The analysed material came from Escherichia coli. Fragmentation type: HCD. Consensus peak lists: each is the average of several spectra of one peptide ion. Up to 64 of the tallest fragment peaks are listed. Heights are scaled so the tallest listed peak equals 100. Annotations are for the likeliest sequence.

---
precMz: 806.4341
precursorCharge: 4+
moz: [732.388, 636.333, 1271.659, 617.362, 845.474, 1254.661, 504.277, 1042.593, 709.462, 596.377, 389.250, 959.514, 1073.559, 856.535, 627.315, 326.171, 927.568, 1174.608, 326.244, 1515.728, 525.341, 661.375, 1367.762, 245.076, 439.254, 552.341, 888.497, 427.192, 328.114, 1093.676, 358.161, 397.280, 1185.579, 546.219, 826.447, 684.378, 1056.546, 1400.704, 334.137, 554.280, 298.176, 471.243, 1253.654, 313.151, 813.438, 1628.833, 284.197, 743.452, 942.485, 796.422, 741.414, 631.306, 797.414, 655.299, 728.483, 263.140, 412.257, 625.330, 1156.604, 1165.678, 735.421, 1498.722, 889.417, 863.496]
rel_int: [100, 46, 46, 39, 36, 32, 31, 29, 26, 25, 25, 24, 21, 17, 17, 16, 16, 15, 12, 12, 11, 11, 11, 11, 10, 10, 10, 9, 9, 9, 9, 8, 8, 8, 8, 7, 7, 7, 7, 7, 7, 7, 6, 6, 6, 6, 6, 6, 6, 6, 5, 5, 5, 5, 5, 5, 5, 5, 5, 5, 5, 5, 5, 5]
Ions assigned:
245.076  internal-DE
326.171  internal-PDI
326.244  b3
328.114  internal-DPD
334.137  internal-FAD
358.161  internal-LDE
389.250  y3
397.280  b4
439.254  internal-PDIL
471.243  internal-LLDE
504.277  y4
525.341  b5
552.341  internal-PDILL
596.377  b6
617.362  y5
709.462  b7
732.388  y6
845.474  y7
856.535  b8
927.568  b9
942.485  y8-NH3
959.514  y8
1042.593  b10
1367.762  b13
Peptide candidates:
1) VLLAQALFADPDILLLDEPTN(+0.98)NLDIDTIR 0.95
Calculated monoisotopic mass: 3221.7071 Da
Matched intensity: 55%
Bond coverage: 15 of 28
Protein's organism: Escherichia coli
Order not shown by the fragments: V1-L3, P11-I13, L14-N21, T27-R29